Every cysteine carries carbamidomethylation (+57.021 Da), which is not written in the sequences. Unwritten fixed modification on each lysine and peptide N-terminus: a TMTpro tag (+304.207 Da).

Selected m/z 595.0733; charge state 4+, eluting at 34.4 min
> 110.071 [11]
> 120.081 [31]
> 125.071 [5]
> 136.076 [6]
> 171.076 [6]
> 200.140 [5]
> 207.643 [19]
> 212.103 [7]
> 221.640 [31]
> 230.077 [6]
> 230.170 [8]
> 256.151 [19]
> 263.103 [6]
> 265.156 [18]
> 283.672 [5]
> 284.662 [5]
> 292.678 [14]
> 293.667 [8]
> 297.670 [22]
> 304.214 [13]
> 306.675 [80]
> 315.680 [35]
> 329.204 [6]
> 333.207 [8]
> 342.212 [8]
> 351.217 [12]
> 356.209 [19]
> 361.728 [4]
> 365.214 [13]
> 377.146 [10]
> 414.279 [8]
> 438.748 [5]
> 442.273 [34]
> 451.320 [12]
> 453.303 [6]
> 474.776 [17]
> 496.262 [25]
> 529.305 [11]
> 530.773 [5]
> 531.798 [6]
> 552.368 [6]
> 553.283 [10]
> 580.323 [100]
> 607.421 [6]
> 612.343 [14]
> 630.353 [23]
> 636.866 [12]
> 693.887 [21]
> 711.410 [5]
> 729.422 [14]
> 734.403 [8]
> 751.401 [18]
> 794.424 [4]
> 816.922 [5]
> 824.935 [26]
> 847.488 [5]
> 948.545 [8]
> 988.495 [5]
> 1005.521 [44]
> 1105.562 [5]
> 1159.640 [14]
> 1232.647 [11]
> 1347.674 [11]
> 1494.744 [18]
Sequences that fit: {"HSTVFDNLPNPEDRK": 0.99}
Mods: only the fixed ones; Calculated monoisotopic mass: 2376.2683 Da; Precursor mass error: -1.8 ppm; Cleavages seen: 13 of 14; Protein's organism: Bos taurus; Stretches of unproven order: P11-E12
Labelled peaks: 110.071 immonium H; 120.081 immonium F; 212.103 int. PN; 221.640 b1 2+; 230.077 int. DN; 256.151 b2-H2O 2+; 263.103 int. FD; 265.156 b2 2+; 304.214 y2 2+; 306.675 b3-H2O 2+; 315.680 b3 2+; 356.209 b4-H2O 2+; 361.728 y3 2+; 365.214 b4 2+; 377.146 int. FDN; 414.279 a1; 438.748 b5 2+; 442.273 b1; 451.320 y1; 474.776 y5 2+; 496.262 b6 2+; 529.305 b2; 531.798 y6 2+; 553.283 b7 2+; 580.323 y7 2+; 607.421 y2; 612.343 b3-H2O; 630.353 b3; 636.866 y8 2+; 693.887 y9 2+; 711.410 b4-H2O; 729.422 b4; 751.401 y10 2+; 824.935 y11 2+; 948.545 y5; 1105.562 b7; 1159.640 y7

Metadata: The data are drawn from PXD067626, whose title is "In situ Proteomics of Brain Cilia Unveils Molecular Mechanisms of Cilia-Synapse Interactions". Taxonomy: Mus musculus. Streptavidin bead enrichment of biotinylated proteins, on-bead trypsin digestion, TMTpro labelling, pooling, high-pH reversed-phase fractionation (6 or 12 fractions); nanoLC on Accucore C18 with FAIMS on Orbitrap Exploris 480 or Ascend, HCD MS2. Digestion was done with trypsin. Fragmentation was carried out by HCD.